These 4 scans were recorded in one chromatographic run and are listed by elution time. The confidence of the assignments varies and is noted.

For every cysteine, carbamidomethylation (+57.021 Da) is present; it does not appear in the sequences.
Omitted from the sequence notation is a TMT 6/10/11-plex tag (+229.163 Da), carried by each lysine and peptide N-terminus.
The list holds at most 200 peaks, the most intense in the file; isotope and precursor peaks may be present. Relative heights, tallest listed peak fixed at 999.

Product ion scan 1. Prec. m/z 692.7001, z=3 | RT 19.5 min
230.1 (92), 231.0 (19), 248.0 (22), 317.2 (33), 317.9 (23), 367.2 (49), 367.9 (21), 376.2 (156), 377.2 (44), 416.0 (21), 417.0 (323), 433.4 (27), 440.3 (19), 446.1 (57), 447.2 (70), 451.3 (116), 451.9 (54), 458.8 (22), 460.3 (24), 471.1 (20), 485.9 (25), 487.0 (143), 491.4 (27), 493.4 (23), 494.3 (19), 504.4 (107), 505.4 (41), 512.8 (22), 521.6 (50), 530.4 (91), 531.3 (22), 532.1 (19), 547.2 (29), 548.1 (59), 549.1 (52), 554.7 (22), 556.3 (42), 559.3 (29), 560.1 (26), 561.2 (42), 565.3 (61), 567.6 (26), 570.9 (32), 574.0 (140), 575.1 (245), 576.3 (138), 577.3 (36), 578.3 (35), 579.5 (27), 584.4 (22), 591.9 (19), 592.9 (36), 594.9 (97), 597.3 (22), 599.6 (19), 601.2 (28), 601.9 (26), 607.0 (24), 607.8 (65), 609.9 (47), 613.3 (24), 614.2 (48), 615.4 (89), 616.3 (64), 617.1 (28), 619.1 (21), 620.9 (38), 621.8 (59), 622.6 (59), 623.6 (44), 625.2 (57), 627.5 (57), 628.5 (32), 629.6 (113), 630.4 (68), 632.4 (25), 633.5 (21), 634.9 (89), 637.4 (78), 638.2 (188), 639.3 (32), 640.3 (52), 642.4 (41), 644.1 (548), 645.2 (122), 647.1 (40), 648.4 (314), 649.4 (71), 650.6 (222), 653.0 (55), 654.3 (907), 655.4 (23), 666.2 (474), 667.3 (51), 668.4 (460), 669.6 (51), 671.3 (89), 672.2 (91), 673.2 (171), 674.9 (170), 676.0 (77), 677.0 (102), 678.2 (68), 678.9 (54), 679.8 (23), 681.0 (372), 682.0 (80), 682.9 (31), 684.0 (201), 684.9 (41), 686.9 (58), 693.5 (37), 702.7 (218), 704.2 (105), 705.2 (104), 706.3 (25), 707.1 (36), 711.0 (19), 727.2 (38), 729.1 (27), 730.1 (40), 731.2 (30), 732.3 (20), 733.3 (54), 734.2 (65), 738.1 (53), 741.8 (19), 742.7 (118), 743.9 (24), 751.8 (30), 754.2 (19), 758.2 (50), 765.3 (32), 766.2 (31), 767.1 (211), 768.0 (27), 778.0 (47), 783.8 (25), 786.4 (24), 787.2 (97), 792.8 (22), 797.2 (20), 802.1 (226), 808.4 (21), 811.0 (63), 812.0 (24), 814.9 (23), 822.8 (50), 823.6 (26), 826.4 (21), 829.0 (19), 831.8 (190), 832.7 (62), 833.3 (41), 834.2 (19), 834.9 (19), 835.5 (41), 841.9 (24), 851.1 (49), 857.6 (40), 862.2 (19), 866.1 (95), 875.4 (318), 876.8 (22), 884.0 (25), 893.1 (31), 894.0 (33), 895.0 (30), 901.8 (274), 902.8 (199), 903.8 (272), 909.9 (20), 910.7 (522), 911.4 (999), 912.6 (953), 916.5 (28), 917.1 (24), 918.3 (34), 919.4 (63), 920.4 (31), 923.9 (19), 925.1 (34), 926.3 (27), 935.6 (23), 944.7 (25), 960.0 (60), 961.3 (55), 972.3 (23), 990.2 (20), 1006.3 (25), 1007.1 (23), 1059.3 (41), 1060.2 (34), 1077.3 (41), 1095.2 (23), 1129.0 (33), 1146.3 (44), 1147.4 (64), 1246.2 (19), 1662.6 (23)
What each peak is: y1 = 376.2, b1 = 317.2, b3 = 575.1, b4 = 704.2, b6 = 919.4, b10++ = 672.2, y5-H3PO4++ = 487.0, y8-H3PO4++ = 638.2, y9-H3PO4++ = 702.7, y9-H2O++ = 742.7, y10-H3PO4++ = 767.1, y11-H3PO4++ = 831.8, b11-H3PO4++ = 802.1, y3++ or b5++ = 417.0, b6-H2O++ or y4-H3PO4++ = 451.3, b8-H2O++ or y6-H3PO4++ = 530.4, b9-H3PO4++ or y7-H3PO4++ = 574.0, y1 iso1 = 377.2, b6 iso1 = 920.4
Proposed peptide: SEEEQSSAS(ph)VKK
Est. probability: 0.90
Other candidates: SEEEQS(ph)SASVKK 0.05
The fragments leave the site open.

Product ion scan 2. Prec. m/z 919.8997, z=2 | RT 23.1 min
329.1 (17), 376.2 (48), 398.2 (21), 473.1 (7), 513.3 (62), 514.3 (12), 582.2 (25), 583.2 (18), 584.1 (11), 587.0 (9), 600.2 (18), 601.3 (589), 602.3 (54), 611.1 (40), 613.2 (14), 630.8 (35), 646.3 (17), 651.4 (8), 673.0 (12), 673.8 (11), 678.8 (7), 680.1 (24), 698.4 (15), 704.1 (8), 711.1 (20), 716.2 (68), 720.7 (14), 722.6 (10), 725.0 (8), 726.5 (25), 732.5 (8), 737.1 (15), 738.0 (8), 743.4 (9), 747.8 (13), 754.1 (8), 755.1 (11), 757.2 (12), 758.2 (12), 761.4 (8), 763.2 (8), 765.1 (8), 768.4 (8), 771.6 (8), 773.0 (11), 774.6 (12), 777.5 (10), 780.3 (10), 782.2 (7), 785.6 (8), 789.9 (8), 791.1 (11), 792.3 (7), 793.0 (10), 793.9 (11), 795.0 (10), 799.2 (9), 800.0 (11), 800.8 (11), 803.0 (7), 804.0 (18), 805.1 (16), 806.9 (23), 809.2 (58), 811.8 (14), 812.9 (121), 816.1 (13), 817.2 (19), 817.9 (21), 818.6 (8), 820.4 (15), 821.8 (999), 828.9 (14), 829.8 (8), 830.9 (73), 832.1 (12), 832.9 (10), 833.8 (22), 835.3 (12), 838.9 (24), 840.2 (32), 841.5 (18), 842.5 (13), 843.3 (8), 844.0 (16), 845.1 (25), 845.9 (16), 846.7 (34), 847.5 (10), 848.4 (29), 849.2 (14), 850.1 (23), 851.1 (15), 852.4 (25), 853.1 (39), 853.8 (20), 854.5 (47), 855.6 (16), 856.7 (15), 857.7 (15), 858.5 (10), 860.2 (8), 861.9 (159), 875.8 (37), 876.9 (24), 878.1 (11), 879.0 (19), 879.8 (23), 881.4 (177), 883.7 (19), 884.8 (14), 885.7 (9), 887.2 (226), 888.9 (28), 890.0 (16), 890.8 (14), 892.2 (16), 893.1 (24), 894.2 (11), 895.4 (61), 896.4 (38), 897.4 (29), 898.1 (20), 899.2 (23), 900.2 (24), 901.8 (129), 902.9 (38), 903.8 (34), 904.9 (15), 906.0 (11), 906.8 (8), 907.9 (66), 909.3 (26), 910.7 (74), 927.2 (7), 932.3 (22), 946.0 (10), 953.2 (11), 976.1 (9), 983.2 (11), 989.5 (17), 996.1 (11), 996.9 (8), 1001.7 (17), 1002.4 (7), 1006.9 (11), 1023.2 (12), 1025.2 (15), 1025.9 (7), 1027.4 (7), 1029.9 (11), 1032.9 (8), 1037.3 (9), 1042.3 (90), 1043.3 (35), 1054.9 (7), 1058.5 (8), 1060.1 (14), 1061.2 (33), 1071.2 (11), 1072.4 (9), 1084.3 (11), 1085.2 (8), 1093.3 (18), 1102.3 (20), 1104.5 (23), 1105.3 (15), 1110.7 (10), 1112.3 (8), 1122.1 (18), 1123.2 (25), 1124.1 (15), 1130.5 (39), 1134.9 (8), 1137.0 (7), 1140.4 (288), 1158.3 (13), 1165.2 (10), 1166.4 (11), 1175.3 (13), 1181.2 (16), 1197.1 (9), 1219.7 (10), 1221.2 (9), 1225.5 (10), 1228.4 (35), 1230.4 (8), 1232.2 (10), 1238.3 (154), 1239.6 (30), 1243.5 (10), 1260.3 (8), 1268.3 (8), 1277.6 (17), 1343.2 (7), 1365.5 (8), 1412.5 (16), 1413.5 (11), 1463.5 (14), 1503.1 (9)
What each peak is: y1 = 376.2, y3 = 601.3, y4 = 716.2, y8 = 1228.4, b3 = 611.1, b7 = 1123.2, b8 = 1238.3, y8-H3PO4 = 1130.5, b2-H3PO4 = 398.2, b3-H3PO4 = 513.3, b4-H3PO4 = 680.1, b5-H3PO4 = 809.2, b8-H3PO4 = 1140.4, parent-H2O++ = 910.7, b3-H3PO4 iso1 = 514.3, y3 iso1 = 602.3, b7 iso1 = 1124.1
Proposed peptide: VS(ph)DS(ph)ESEDPQK
Est. probability: 0.90
Other candidates: VS(ph)DSES(ph)EDPQK 0.10
The fragments leave the site open.

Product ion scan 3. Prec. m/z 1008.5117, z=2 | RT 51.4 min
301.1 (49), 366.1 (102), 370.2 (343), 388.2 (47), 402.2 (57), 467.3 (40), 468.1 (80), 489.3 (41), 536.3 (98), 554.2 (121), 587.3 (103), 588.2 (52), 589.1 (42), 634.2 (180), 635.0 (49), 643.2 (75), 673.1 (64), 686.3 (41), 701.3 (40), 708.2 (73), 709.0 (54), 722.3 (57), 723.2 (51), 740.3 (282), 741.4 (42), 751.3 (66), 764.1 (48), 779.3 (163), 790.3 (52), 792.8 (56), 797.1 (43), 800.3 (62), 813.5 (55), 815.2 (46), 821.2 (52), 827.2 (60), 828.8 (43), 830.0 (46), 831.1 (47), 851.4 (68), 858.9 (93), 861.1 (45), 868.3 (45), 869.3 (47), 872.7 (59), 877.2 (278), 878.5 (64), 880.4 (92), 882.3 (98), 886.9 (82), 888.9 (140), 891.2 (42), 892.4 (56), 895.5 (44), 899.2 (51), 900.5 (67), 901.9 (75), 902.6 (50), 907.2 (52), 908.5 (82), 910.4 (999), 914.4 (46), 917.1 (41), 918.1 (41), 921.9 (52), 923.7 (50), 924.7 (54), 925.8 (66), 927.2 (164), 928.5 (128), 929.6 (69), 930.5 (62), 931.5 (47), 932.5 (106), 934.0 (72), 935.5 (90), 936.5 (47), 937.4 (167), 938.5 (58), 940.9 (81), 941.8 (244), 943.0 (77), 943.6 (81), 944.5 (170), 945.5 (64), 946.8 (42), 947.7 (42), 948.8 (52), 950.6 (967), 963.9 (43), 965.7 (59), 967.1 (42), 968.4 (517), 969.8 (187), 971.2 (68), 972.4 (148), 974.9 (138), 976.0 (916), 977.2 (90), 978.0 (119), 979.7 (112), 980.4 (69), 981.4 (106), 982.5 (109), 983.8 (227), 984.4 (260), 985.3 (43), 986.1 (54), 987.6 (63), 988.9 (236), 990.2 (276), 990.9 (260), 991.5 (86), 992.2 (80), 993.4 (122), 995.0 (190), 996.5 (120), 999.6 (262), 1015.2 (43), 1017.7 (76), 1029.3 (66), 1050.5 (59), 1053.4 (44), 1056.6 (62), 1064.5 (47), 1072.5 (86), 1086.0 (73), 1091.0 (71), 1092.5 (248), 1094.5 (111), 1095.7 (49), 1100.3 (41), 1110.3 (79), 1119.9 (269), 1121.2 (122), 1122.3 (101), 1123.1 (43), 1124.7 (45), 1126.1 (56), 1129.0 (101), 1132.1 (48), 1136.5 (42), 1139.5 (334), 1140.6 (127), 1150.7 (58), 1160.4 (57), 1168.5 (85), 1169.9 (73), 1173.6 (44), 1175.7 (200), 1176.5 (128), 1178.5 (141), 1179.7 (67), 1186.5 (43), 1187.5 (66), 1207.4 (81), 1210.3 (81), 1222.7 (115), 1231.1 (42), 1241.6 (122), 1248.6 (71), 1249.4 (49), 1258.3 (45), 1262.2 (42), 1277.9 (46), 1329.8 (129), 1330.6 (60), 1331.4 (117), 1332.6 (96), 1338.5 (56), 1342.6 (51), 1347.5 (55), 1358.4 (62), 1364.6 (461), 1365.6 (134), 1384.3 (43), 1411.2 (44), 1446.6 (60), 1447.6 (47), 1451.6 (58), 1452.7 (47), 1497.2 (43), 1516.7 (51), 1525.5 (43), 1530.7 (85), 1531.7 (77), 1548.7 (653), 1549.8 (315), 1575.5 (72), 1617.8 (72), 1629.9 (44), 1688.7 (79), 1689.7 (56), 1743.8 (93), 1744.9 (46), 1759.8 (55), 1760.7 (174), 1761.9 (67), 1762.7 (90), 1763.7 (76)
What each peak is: y3 = 402.2, y5 = 643.2, y6 = 740.3, y10 = 1139.5, y12 = 1364.6, y13 = 1451.6, y14 = 1548.7, b1 = 301.1, b2 = 468.1, b6 = 877.2, y6-H2O = 722.3, y7-NH3 = 851.4, y8-H2O = 937.4, y12-NH3 = 1347.5, y14-H2O = 1530.7, y15-H3PO4 = 1617.8, b2-H3PO4 = 370.2, b3-H3PO4 = 467.3, b4-H3PO4 = 554.2, b6-H3PO4 = 779.3, b9-H3PO4 = 1050.5, b10-H3PO4 = 1178.5, b13-H3PO4 = 1516.7, b14-H3PO4 = 1629.9, b15-H3PO4 = 1743.8, b4-H2O or y11++ = 634.2, parent-H2O++ = 999.6, y6 iso1 = 741.4, y8-H2O iso1 = 938.5, y10 iso1 = 1140.6, y12 iso1 = 1365.6, y13 iso1 = 1452.7, y14 iso1 = 1549.8, b15-H3PO4 iso1 = 1744.9
Proposed peptide: AS(ph)PSPQPSSQPLQINR
Est. probability: 0.95

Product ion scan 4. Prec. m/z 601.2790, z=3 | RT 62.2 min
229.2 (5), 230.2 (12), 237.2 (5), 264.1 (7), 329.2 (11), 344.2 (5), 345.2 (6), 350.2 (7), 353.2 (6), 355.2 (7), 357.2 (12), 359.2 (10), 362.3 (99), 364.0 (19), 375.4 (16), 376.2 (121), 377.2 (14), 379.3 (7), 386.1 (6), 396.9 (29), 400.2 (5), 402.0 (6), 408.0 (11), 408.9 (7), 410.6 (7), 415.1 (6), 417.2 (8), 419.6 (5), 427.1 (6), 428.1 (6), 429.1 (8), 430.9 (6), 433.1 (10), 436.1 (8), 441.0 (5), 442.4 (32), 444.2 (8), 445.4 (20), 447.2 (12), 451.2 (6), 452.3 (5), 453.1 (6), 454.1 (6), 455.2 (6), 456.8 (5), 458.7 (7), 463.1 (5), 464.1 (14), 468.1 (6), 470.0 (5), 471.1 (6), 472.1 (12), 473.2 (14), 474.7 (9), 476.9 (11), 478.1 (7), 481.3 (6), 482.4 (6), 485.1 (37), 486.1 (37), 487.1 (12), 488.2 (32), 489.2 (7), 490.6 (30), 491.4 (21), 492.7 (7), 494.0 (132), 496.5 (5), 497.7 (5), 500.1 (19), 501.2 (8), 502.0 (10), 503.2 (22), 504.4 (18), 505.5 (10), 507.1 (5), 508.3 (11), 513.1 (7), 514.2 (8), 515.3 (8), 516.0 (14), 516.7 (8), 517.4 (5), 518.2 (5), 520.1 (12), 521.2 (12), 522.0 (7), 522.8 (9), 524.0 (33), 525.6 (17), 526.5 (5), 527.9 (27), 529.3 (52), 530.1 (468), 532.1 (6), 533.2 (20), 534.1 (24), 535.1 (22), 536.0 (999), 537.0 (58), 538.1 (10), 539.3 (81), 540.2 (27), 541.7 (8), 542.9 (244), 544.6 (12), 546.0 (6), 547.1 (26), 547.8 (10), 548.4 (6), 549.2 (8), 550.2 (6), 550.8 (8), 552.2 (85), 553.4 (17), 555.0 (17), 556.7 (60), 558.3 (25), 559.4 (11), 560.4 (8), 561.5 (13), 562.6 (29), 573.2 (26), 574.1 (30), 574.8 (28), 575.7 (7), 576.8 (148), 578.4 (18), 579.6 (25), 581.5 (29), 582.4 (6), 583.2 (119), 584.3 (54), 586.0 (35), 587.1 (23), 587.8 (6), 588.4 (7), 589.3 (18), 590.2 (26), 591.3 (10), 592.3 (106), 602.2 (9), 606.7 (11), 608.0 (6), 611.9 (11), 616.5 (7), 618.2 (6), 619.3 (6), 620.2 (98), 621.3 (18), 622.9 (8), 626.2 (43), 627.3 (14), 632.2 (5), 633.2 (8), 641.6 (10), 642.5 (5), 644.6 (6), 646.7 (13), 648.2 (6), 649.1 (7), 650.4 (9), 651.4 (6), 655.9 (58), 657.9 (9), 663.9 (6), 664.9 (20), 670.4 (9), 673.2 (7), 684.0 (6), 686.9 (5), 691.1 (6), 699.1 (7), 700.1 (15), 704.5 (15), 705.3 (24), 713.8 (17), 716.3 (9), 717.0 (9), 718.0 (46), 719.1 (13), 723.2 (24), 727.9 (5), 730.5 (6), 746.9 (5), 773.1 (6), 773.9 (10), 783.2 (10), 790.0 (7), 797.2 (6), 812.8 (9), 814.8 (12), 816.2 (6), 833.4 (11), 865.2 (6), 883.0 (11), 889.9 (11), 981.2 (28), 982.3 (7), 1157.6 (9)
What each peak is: y1 = 376.2, y2 = 539.3, y4 = 723.2, y4++ = 362.3, y7++ = 542.9, y5-H3PO4++ = 396.9, b4-H3PO4 = 620.2, b7-H3PO4 = 981.2, b9-H3PO4++ = 583.2, y6++ or y7-H3PO4++ = 494.0, y1 iso1 = 377.2, b4-H3PO4 iso1 = 621.3, b7-H3PO4 iso1 = 982.3
Proposed peptide: SFSS(ph)PPS(ph)PSYK
Est. probability: 0.45
Other candidates: SFS(ph)SPPS(ph)PSYK 0.40; S(ph)FSSPPS(ph)PSYK 0.15
The fragments leave the site open.

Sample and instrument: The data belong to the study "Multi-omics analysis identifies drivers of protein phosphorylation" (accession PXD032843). The biological material was derived from Mus musculus. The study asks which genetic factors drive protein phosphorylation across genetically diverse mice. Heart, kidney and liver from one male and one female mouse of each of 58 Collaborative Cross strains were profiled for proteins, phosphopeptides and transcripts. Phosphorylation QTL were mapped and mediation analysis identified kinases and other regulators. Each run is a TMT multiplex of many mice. Conditions of this sample: strain: Collaborative Cross strains (mixed in multiplex); material: liver; treatment: fasted 6 hours; extract: Fe-NTA phosphopeptide enrichment; multiplexed samples: male and female mice of 58 Collaborative Cross strains plus pooled reference. The enzyme used for digestion was trypsin. The method of fragmentation was CID. Expect fragment mass errors of up to 0.5 m/z.